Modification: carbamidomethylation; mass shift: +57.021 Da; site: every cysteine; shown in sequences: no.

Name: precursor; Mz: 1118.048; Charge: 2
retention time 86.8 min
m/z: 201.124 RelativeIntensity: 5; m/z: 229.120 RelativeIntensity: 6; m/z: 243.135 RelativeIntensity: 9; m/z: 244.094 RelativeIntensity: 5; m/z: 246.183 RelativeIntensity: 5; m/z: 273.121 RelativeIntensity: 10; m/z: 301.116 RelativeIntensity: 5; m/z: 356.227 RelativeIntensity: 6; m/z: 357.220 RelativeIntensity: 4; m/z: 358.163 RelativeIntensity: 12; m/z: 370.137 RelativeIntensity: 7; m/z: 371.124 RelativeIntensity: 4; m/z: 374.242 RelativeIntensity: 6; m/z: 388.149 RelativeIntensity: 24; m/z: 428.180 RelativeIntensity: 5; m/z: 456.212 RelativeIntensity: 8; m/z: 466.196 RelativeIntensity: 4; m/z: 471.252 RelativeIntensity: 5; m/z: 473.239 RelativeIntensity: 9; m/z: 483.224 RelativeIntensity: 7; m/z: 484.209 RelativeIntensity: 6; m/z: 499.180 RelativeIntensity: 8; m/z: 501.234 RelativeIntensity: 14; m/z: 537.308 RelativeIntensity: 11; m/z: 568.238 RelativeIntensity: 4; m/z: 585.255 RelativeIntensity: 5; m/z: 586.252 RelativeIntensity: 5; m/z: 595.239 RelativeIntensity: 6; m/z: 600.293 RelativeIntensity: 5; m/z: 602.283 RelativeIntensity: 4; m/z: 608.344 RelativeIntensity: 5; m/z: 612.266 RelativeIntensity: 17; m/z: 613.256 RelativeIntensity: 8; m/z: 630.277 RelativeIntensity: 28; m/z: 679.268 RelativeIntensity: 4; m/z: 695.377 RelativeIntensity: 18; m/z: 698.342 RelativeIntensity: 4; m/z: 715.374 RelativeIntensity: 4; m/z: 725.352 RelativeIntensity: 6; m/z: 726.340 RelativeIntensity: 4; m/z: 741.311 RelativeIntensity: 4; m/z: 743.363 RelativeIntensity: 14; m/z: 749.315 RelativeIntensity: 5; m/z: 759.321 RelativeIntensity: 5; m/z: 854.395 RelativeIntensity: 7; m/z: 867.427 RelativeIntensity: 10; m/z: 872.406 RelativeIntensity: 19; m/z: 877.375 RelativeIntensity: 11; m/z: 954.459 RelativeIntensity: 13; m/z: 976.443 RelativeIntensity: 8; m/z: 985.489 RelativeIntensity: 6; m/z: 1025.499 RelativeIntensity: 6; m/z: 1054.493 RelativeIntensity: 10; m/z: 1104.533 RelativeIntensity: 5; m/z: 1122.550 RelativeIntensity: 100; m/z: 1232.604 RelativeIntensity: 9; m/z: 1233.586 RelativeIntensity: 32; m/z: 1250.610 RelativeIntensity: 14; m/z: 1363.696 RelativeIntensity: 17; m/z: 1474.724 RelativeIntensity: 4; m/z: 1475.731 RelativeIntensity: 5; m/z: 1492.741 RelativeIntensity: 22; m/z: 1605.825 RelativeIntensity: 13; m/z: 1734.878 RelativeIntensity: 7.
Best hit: SGQDLEIEIQPASGDSAYQVK, 99%
Explained intensity: 83%
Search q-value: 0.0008
Observed mass: 2234.081 Da
Peak identities:
246.183	y2
374.242	y3
537.308	y4
608.344	y5
695.377	y6
867.427	y8
954.459	y9
1025.499	y10
1122.550	y11
1250.610	y12
1363.696	y13
1492.741	y14
1605.825	y15
1734.878	y16
273.121	b3
388.149	b4
501.234	b5
630.277	b6
743.363	b7
872.406	b8
985.489	b9
1104.533	y11-H2O
1232.604	y12-H2O
1233.586	y12-NH3
1474.724	y14-H2O
370.137	b4-H2O
371.124	b4-NH3
483.224	b5-H2O
484.209	b5-NH3
612.266	b6-H2O
613.256	b6-NH3
725.352	b7-H2O
726.340	b7-NH3
854.395	b8-H2O
473.239	a5
602.283	a6
201.124	internal DL-CO
229.120	internal DL
243.135	internal LE
244.094	internal QD
301.116	internal GQD
358.163	internal DLE
428.180	internal PASGD
471.252	internal DLEI
1475.731	y14-H2O isotope

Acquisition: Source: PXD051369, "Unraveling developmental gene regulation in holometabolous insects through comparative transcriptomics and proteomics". Species of origin: Bombyx mori. Sample details: material: whole animal; time: egg, freshly laid (white); stage: egg. Digestion: trypsin. The measurements used Orbitrap Exploris 480 as the mass spectrometer and HCD for fragmentation.